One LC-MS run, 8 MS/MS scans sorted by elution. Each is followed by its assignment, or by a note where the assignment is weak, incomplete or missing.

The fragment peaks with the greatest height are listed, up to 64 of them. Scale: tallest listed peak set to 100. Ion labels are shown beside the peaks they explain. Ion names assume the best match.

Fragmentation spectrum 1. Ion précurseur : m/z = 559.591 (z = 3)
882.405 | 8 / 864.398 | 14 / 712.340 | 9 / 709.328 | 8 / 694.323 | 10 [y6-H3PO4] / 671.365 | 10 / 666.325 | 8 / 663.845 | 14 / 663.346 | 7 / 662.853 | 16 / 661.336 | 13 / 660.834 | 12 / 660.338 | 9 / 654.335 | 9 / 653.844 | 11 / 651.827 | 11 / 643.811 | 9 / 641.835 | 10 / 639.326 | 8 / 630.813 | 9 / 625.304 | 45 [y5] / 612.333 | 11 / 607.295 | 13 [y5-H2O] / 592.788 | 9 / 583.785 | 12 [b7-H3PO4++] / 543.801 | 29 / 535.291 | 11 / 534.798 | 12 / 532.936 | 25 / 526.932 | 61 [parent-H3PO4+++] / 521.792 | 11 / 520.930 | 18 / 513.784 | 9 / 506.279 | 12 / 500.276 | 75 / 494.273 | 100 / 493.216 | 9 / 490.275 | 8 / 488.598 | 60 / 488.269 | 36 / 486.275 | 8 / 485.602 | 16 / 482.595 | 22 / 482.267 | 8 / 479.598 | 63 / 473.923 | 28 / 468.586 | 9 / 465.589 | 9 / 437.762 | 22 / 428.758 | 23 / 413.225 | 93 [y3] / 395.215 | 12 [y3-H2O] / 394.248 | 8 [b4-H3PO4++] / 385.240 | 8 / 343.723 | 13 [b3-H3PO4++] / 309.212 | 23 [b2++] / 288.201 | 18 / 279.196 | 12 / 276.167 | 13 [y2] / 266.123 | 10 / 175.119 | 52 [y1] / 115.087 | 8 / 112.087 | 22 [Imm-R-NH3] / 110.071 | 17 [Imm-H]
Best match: [+304.2071]-RRS[+79.9663]TS[+79.9663]PDHTR
Conf.: 0.80
Lower-ranked matches: [+304.2071]-RRST[+79.9663]S[+79.9663]PDHTR (confidence 0.10)
Same sequence; the site is what is uncertain.

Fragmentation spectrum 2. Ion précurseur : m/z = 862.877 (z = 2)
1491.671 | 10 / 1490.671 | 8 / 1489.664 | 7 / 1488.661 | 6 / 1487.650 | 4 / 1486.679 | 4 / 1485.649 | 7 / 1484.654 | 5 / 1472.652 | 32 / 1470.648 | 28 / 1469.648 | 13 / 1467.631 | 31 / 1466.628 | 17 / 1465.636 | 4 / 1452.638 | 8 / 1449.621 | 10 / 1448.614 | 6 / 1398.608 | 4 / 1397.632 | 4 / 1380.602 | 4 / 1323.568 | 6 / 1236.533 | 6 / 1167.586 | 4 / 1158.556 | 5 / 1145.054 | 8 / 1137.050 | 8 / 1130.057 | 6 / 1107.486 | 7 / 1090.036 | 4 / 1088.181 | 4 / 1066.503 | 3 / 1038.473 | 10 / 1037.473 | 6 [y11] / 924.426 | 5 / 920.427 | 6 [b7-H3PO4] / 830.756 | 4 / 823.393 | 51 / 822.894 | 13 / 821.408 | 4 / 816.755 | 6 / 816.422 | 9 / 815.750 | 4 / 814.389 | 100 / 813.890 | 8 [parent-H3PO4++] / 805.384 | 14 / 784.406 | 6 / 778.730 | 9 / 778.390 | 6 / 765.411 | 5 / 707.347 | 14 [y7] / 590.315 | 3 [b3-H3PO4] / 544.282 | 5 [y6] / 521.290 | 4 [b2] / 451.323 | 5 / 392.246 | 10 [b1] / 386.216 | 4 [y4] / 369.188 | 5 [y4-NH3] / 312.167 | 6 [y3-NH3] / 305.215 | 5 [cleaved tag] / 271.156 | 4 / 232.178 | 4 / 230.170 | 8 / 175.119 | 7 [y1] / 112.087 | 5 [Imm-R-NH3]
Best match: [+304.2071]-SES[+79.9663]GGSEYGTGPGR
Conf.: 0.85
Lower-ranked matches: other (confidence 0.15)

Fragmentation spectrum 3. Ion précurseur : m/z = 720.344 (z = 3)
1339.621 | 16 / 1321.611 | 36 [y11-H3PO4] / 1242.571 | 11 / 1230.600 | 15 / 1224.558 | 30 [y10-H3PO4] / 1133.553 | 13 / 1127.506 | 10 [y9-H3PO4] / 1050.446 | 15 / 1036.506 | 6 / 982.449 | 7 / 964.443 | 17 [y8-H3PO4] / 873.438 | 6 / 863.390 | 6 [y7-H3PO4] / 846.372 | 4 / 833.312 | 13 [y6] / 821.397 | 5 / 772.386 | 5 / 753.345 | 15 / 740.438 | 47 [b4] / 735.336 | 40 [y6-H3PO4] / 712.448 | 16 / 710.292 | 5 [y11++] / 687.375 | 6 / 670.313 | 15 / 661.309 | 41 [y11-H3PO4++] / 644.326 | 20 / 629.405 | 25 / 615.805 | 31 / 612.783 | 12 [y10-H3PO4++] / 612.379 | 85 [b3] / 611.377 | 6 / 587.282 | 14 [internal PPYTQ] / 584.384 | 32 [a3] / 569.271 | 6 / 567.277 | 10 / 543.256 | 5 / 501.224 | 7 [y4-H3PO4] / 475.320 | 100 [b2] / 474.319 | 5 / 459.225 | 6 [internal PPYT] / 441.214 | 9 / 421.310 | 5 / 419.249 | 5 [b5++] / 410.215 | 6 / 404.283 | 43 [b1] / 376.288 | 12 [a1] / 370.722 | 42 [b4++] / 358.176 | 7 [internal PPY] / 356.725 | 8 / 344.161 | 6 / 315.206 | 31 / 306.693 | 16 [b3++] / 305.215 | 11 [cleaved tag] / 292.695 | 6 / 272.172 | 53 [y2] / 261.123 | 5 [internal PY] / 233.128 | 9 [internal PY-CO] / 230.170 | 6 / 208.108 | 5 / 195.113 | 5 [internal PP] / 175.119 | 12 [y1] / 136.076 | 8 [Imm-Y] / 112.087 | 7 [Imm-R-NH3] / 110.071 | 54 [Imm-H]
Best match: [+304.2071]-VAHQPPYTQPHC[+57.0215]S[+79.9663]PR
Conf.: 0.99

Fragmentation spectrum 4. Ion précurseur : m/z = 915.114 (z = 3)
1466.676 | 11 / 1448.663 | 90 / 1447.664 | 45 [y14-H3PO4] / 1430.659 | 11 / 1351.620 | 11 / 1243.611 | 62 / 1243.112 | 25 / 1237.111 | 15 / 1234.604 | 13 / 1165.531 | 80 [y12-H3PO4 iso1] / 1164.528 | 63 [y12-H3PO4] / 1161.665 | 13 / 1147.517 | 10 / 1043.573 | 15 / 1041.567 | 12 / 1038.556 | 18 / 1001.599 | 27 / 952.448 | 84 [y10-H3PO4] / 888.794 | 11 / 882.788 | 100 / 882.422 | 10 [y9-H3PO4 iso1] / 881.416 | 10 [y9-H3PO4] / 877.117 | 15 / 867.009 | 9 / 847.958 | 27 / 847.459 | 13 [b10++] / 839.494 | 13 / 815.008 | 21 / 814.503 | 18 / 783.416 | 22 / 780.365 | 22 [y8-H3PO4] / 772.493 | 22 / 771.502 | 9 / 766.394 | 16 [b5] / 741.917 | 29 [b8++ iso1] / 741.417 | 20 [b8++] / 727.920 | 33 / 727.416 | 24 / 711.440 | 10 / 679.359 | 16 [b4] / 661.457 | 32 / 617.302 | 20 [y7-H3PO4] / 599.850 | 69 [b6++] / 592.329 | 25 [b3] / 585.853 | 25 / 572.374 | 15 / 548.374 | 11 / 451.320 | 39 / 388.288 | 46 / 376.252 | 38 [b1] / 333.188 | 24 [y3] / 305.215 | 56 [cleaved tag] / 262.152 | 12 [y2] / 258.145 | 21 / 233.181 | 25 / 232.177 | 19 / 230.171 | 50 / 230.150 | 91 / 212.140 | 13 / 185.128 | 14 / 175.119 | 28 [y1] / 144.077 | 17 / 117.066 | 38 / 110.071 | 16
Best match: [+304.2071]-ASESSK[+304.2071]PWPDATYGTGS[+79.9663]ASR
Conf.: 0.70
Lower-ranked matches: [+304.2071]-ASESSK[+304.2071]PWPDATYGT[+79.9663]GSASR (confidence 0.25)
Same sequence; the site is what is uncertain.

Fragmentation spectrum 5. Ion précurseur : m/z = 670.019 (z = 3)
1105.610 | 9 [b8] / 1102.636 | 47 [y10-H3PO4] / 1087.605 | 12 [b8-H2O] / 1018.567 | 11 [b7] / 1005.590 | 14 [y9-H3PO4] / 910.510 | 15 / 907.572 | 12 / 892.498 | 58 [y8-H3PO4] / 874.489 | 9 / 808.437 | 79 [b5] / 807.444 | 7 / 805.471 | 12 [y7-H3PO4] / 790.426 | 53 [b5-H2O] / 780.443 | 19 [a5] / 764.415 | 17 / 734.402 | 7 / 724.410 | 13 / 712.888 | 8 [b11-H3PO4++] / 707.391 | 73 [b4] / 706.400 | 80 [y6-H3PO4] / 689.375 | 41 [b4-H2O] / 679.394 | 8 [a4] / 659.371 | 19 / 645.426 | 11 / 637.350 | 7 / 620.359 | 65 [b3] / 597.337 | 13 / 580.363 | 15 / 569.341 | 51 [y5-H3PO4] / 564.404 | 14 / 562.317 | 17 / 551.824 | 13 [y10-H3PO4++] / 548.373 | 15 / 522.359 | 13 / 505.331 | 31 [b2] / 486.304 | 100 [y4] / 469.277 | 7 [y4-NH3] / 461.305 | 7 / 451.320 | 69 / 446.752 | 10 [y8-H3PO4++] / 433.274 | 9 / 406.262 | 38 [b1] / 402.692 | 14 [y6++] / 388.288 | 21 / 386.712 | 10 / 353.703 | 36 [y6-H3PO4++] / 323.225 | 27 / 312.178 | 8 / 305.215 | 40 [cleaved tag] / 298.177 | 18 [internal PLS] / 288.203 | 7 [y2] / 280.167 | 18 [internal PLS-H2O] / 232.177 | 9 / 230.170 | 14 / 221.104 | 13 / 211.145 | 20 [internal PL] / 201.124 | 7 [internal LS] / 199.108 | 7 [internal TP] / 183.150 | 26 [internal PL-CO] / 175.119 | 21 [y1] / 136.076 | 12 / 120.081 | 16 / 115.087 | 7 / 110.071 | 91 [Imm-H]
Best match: [+304.2071]-TVDSTPLSVHT[+79.9663]PTLR
Conf.: 0.99

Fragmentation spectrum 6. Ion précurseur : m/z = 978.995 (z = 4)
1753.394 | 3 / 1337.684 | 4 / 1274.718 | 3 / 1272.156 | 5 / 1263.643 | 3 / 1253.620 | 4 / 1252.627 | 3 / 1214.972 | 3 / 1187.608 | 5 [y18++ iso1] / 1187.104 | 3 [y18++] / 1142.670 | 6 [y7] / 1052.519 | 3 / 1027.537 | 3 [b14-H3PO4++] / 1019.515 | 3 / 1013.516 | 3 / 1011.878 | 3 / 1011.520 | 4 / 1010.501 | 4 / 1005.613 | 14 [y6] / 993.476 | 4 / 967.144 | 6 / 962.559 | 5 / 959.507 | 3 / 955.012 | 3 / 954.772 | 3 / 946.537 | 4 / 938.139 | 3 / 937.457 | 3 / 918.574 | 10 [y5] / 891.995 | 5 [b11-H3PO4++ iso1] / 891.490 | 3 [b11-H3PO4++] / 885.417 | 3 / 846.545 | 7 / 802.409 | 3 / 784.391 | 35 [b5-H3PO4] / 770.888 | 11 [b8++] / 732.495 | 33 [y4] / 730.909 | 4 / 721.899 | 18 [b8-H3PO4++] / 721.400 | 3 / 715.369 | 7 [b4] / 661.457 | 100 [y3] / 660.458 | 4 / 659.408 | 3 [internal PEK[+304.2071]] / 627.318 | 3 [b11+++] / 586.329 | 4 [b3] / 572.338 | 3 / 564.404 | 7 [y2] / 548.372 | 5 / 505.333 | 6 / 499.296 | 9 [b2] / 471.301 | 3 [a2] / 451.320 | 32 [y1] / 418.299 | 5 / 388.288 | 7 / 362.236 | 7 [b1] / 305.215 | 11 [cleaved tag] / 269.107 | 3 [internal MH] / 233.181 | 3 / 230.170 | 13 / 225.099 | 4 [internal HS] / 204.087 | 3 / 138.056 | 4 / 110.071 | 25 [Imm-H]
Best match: [+304.2071]-GHSES[+79.9663]PEK[+304.2071]PLEGNTC[+57.0215]LSQMHSWAPLK[+304.2071]
Conf.: 0.99

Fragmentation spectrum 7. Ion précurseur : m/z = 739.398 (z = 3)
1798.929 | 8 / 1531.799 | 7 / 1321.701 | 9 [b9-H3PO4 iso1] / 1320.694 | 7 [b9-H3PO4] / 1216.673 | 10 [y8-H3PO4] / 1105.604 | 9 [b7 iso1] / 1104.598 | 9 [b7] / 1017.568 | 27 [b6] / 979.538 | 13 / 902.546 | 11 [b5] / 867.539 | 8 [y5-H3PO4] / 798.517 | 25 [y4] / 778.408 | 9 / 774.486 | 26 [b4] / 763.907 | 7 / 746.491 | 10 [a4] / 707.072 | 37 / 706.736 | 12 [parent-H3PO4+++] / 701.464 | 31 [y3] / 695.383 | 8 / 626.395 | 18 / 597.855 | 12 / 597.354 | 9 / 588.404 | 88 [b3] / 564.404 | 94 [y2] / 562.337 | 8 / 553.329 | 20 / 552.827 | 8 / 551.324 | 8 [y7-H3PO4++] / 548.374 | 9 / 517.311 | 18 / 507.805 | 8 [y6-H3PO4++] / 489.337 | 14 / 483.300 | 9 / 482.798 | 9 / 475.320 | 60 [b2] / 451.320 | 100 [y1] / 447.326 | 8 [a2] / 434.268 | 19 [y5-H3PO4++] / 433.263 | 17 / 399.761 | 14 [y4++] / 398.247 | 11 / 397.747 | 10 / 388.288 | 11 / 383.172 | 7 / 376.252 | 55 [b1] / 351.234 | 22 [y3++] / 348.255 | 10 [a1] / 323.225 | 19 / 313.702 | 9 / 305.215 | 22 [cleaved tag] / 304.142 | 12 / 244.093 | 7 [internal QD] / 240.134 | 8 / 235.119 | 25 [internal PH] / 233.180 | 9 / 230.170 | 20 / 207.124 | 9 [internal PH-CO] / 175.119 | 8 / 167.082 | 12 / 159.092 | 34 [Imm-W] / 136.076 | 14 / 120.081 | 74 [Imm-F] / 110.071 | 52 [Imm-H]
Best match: [+304.2071]-AVLWQDSFS[+79.9663]PHLK[+304.2071]
Conf.: 0.99

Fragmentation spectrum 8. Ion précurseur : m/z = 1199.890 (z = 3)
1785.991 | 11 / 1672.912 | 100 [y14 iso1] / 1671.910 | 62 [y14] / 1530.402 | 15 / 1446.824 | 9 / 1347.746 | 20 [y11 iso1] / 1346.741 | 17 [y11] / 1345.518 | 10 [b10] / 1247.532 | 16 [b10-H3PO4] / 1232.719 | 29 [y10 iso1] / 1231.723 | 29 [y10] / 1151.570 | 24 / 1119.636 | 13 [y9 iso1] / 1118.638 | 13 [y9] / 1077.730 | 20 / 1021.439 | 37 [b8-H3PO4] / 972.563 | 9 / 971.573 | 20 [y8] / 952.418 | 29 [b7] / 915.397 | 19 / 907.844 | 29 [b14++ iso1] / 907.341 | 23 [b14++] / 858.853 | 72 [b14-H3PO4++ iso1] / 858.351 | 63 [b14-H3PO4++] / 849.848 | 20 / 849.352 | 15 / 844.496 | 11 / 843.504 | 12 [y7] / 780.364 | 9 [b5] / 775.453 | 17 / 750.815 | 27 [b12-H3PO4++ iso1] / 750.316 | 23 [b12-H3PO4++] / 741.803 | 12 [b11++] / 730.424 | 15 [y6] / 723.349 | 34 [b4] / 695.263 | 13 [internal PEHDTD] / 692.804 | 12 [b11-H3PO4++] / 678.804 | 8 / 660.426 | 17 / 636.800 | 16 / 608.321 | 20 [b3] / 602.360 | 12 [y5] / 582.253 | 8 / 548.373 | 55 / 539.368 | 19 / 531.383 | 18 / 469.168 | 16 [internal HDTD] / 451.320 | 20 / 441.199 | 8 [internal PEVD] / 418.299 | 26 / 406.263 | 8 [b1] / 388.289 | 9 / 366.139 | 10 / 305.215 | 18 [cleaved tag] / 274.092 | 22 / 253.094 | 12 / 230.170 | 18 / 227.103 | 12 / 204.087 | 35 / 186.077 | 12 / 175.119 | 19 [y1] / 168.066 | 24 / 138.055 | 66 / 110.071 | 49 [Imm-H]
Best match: [+304.2071]-TSDDGGDS[+79.9663]PEHDTDIPEVDLFQLQVNTLR
Conf.: 0.99

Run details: The sample originates from Homo sapiens. Recorded for this sample: strain: HEC-50B; material: cells; time: 12 days culture; extract: phosphopeptides (Fe-NTA enrichment); mixed conditions: wild type and MAPK14 knockout, 2D monolayer and 3D spheroid; fraction: 3. Protein digestion was performed with trypsin. Fragmentation: HCD; instrument: Orbitrap Exploris 480.